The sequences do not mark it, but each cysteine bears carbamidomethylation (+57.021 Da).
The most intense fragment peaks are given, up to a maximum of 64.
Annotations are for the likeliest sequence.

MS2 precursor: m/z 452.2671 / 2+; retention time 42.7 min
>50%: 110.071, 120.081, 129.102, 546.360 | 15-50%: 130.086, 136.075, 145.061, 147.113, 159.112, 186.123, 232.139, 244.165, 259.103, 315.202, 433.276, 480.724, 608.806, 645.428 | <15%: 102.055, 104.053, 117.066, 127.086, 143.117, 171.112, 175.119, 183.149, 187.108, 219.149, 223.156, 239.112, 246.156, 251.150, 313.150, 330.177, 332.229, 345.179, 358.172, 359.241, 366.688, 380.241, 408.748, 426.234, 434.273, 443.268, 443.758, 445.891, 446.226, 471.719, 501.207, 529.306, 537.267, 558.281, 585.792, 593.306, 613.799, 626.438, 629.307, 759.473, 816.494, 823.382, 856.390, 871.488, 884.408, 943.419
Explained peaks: 117.066 a2 | 129.102 y1-H2O | 130.086 y1-NH3 | 145.061 b2 | 147.113 y1 | 259.103 b3 | 315.202 y3-NH3 | 330.177 a4 | 332.229 y3 | 358.172 b4 | 380.241 y7(2+) | 408.748 y8(2+) | 433.276 y4 | 443.758 p-NH3(2+) | 546.360 y5 | 645.428 y6 | 759.473 y7 | 816.494 y8
Proposed sequence: SGNVLTGKK (confidence 99%)
Calculated monoisotopic mass: 902.5185 Da
Mass error: +1.2 ppm
Matched intensity: 39%
Precursor neutral mass: 902.520 Da
Specificity: one end was not made by the enzyme
Order taken from the database: G7-K8

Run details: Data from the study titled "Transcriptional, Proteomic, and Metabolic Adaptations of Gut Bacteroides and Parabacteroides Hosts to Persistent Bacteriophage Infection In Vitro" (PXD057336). The proteins were cleaved with trypsin. Spectra were recorded on Orbitrap Exploris 480 using HCD fragmentation.